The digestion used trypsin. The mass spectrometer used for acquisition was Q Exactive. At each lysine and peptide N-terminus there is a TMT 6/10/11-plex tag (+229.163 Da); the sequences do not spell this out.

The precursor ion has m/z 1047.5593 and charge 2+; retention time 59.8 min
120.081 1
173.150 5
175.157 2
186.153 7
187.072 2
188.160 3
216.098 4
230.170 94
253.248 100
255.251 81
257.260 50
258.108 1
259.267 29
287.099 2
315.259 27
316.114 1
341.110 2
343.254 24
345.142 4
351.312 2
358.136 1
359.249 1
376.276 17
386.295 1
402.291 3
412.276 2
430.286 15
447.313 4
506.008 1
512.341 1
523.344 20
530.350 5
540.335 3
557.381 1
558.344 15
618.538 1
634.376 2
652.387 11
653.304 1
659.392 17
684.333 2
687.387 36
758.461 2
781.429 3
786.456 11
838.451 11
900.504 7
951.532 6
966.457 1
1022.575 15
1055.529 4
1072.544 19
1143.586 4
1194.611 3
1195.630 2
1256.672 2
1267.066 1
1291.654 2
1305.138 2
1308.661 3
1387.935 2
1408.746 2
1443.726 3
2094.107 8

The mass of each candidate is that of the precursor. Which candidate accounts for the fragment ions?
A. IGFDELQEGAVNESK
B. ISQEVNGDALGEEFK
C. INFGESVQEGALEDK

It is B, ISQEVNGDALGEEFK. Tally of matched b and y ions: 2 for A, 18 for B and 2 for C.

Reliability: very high
Peaks accounted for:
376.276 y1+
523.344 y2+
652.387 y3+
781.429 y4+
838.451 y5+
951.532 y6+
1022.575 y7+
1194.611 y9+
1308.661 y10+
343.254 b1+
430.286 b2+
558.344 b3+
687.387 b4+
786.456 b5+
900.504 b6+
1072.544 b8+
1143.586 b9+
1256.672 b10+
359.249 y1-NH3+
634.376 y3-H2O+
412.276 b2-H2O+
540.335 b3-H2O+
1055.529 b8-NH3+
315.259 a1+
402.291 a2+
530.350 a3+
659.392 a4+
758.461 a5+
2094.107 prec+
287.099 int. NGD
316.114 int. GEE
345.142 int. SQE
358.136 int. NGDA
120.081 immonium F
230.170 whole tag